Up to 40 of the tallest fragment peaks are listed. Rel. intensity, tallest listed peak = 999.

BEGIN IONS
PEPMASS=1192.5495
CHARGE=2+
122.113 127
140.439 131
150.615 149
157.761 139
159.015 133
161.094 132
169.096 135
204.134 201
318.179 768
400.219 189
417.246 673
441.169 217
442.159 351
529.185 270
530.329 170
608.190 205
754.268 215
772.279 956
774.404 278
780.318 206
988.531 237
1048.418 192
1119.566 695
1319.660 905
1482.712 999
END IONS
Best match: QTNDSNELYAEMTIDEIVNGK 90%
Calculated monoisotopic mass: 2383.0849 Da; Share of listed intensity explained: 82%; Species: Trichoplusia ni; Measured neutral mass: 2383.084 Da; Residues whose order the peaks leave open: Q1-L8, A10-E11, T13-I14, D15-E16, G20-K21
Peak labels: {"y2": 204.134, "y3": 318.179, "y4-NH3": 400.219, "y4": 417.246, "b4-H2O": 441.169, "b4-NH3": 442.159, "b5-NH3": 529.185, "y5": 530.329, "b7-NH3": 772.279, "y7": 774.404, "y9": 988.531, "b9-NH3": 1048.418, "y10": 1119.566, "y12": 1319.660, "y13": 1482.712}

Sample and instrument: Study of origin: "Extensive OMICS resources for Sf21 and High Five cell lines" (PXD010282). Species in the dataset: Spodoptera frugiperda and Trichoplusia ni. Recorded for this sample: strain: High Five; material: cells; extract: tryptic peptides, high pH reversed-phase prefractionated; method: MaxQuant Andromeda peak list, HCD FTMS. The protease here was trypsin. Fragment peaks have been charge-reduced to 1+ wherever their charge could be determined.